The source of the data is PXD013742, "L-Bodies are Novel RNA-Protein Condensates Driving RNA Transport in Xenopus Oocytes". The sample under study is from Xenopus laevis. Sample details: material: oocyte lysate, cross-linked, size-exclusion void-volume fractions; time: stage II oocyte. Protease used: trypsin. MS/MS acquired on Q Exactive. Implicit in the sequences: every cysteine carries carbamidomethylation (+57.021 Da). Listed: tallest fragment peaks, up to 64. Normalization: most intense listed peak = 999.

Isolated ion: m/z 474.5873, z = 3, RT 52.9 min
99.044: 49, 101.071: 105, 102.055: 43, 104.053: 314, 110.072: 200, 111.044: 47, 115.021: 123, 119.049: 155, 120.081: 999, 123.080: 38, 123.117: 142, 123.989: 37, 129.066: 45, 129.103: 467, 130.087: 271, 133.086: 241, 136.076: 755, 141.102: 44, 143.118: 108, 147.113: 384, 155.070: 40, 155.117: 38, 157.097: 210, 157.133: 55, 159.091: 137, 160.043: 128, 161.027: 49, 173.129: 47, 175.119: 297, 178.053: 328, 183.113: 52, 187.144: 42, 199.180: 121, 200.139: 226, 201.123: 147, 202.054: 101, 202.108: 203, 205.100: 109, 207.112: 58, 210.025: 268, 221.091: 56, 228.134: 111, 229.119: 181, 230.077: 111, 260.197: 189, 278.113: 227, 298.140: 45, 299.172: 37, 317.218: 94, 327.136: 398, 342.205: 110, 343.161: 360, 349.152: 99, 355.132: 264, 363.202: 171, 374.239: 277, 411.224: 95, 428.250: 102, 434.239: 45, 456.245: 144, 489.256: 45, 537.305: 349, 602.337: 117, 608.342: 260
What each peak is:
y1 +K 147.113
y2 +I 260.197
y3 +G 317.218
y4 +G 374.239
y5 +Y 537.305
y6 +A 608.342
b2 +LD 229.119
b3 +N 343.161
b4 +L 456.245
y1-H2O 129.103
y1-NH3 130.087
a2 201.123
a4 428.250
int. GGI 228.134
int. YGG 278.113
int. AYGG 349.152
imm(M) 104.053
imm(Y) 136.076
Top candidate: LDNLLNMAYGGIK (confidence 0.99)
Mods: none; Calculated monoisotopic mass: 1420.7384 Da; Precursor error: +1.1 ppm; Observed mass: 1420.740 Da